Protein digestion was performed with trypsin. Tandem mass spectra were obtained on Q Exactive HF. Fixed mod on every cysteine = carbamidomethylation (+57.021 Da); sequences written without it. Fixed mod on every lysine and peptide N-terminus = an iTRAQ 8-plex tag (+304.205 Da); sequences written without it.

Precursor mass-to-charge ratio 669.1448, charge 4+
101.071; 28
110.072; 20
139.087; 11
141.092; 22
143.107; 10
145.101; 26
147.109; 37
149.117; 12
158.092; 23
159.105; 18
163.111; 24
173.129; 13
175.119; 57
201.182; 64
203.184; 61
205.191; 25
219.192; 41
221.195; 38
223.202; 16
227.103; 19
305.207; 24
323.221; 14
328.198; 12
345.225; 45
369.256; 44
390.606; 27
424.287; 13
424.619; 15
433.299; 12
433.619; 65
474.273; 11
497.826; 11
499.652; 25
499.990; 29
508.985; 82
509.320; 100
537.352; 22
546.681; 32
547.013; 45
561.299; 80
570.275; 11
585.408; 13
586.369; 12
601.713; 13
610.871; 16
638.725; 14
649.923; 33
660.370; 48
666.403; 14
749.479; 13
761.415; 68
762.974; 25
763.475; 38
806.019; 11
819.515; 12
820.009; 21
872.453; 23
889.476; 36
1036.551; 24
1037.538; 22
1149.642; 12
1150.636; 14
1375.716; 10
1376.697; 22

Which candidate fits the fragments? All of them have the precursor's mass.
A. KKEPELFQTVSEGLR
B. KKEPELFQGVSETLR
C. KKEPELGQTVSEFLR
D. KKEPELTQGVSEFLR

A fits best. b and y ions that find a matching peak: 19 for A, 15 for B, 13 for C and 13 for D.

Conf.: 99%
Fragment annotation:
- 509.320: b5+++ 13C
- 508.985: b5+++
- 561.299: y5
- 761.415: y7
- 433.619: b3+++
- 175.119: y1
- 660.370: y6
- 547.013: b6+++ 13C
- 345.225: y3
- 369.256: b1++
- 763.475: b5++ 13C
- 889.476: y8
- 649.923: b3++
- 546.681: b6+++
- 101.071: Imm-Q
- 390.606: b2+++
- 762.974: b5++
- 1036.551: y9
- 872.453: y8-NH3
- 158.092: y1-NH3
- 227.103: int(EP)
- 1150.636: y10 13C
- 585.408: b2++
- 328.198: y3-NH3
- 1149.642: y10
- 819.515: b6++
- 474.273: y4
- 1375.716: y12